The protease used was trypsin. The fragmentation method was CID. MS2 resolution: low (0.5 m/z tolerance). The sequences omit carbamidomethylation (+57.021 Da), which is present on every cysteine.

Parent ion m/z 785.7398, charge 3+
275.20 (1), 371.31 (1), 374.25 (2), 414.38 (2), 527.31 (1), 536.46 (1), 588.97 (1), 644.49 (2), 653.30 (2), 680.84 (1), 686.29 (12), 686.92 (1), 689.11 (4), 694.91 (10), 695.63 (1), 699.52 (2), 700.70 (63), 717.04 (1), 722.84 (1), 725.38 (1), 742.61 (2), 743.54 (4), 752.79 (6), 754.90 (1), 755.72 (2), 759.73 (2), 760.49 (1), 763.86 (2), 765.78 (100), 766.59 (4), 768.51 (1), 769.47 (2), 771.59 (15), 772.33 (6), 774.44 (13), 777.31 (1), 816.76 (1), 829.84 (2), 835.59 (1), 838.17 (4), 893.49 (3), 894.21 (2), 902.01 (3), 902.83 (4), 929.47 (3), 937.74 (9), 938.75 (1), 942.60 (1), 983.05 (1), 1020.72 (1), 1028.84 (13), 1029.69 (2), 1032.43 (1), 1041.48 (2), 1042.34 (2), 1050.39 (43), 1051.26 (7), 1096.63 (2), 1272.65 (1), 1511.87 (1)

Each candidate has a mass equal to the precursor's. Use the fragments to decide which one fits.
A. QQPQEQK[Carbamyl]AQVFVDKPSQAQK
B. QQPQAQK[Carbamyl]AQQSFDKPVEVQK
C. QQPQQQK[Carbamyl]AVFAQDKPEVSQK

B
Matched b and y ion counts: 4 for A, 16 for B and 5 for C.

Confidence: 85%
Annotation: {"y7^2": 414.38, "y18^3": 700.70, "y13^2": 752.79, "y14^2": 838.17, "y15^2": 902.01, "y16^2": 937.74, "y18^2": 1050.39}